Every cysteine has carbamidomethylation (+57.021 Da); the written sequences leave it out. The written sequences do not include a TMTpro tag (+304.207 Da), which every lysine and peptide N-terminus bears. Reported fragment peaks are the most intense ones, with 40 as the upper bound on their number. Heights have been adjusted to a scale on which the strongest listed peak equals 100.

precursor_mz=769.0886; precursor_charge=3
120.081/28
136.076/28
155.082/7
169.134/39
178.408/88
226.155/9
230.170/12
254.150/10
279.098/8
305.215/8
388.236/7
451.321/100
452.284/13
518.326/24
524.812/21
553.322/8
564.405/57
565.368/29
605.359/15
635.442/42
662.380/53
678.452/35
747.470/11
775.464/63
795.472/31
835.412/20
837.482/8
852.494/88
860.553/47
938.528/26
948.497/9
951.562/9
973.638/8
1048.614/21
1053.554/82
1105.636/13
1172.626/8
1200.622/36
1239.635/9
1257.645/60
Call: GGVSGLYDFGPVGCALK, probability 0.99
Modified residues: only the fixed ones | Calculated mass: 2304.2433 Da | Protein match: Glycine--tRNA ligase (GARS1, P41250) | Residues: 142-158 | Cleavage: one end was not made by the enzyme
Peak assignments:
451.321,y(1)+
852.494,y(5)+
1053.554,b(8)+
775.464,b(6)+
1257.645,b(10)+
564.405,y(2)+
662.380,b(5)+
635.442,y(3)+
1200.622,b(9)+
795.472,y(4)+
120.081,immonium F
136.076,immonium Y
938.528,b(7)+
518.326,b(3)+
524.812,y(7)++
1048.614,y(7)+
605.359,b(4)+
1105.636,y(8)+
747.470,a(6)+
254.150,internal-GPV
1239.635,b(10)-H2O+
951.562,y(6)+
305.215,whole tag
1172.626,a(9)+
279.098,internal-YD
553.322,y(8)++
155.082,internal-GP

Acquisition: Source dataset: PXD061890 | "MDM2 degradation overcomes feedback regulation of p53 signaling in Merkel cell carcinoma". Sample species: Homo sapiens. Proteolytic enzyme: trypsin. Fragmentation was carried out by HCD, with Orbitrap Fusion Lumos as the instrument.